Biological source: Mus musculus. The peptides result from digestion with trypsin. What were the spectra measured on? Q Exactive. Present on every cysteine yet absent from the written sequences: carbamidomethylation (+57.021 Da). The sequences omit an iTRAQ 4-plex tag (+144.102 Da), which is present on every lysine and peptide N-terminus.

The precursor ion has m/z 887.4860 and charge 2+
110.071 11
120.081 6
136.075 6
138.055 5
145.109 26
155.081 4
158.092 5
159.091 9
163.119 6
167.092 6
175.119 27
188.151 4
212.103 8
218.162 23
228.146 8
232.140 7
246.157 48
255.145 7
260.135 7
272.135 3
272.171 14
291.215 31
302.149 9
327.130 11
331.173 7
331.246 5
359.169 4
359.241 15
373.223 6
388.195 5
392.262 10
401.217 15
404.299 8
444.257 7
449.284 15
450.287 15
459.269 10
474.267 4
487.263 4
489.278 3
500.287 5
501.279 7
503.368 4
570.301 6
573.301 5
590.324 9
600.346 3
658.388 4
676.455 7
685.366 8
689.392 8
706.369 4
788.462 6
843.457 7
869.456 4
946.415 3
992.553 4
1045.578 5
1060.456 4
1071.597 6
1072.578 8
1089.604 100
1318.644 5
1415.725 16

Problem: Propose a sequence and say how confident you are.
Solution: TIPNDPGFVVTLSNR
Confidence: 0.99

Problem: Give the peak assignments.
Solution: F immonium = 120.08 | cleaved tag = 145.11 | internal-PG = 155.08 | y1-NH3 = 158.09 | y1 = 175.12 | internal-PN = 212.10 | a1 = 218.16 | b1 = 246.16 | y2-NH3 = 272.14 | internal-PGF = 302.15 | internal-PND = 327.13 | a2 = 331.25 | y3-NH3 = 359.17 | b2 = 359.24 | internal-PGFV = 401.22 | y4 = 489.28 | internal-PGFVV = 500.29 | y5-NH3 = 573.30 | y5 = 590.32 | b5 = 685.37 | y6 = 689.39 | y7 = 788.46 | y9 = 992.55 | y10-H2O = 1071.60 | y10-NH3 = 1072.58 | y10 = 1089.60 | y13 = 1415.73

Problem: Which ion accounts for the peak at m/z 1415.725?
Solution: Assignment for m/z 1415.725: y13, i.e. the last 13 residues (PNDPGFVVTLSNR), charge 1+.

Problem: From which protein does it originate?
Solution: Ubiquitin carboxyl-terminal hydrolase 7 (Usp7, Q6A4J8), residues 803 to 817.

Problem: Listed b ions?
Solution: b1, b2 and b5.